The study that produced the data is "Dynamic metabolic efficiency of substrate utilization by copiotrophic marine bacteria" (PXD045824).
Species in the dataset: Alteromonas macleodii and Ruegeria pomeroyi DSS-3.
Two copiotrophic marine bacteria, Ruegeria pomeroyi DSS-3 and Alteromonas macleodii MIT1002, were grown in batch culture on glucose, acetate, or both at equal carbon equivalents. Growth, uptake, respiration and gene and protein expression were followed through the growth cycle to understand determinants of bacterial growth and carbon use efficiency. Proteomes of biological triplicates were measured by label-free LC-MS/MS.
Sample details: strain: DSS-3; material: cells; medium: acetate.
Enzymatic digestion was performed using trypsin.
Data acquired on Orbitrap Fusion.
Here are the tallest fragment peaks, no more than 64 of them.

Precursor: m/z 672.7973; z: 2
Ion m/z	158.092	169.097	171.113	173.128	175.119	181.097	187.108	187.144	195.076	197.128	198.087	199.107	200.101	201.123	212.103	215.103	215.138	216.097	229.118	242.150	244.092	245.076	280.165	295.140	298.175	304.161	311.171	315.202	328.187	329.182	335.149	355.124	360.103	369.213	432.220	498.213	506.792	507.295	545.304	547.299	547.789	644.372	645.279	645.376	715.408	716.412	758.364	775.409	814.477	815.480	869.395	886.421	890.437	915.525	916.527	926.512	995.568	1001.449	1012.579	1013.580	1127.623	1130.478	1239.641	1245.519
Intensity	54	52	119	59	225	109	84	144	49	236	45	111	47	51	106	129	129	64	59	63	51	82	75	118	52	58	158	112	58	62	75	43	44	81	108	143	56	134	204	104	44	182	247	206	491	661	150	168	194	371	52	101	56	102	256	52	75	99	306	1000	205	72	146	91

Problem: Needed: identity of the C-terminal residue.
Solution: The residue is arginine (R).

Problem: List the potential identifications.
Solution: VDEDQLFYC(cam)R
Estimated confidence: secure, 99%
Lower-ranked matches: none

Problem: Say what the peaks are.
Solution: y1-NH3 158.092, y1 175.119, a2 187.108, b2 215.103, y2 335.149, y3 498.213, y4 645.279, y5 758.364, y6-NH3 869.395, y6 886.421, y7 1001.449, y9 1245.519

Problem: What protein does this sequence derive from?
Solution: FeS assembly protein SufB (sufB, Q5LRV0, Ruegeria pomeroyi), residues 451 to 460.

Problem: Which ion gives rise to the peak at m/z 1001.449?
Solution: That peak, m/z 1001.449, is y7: the last 7 residues (DQLFYCR), charge 1+.

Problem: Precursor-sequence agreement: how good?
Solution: The m/z should be 672.7981 in theory, so the error is -1.2 ppm.

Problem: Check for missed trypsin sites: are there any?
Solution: No, none.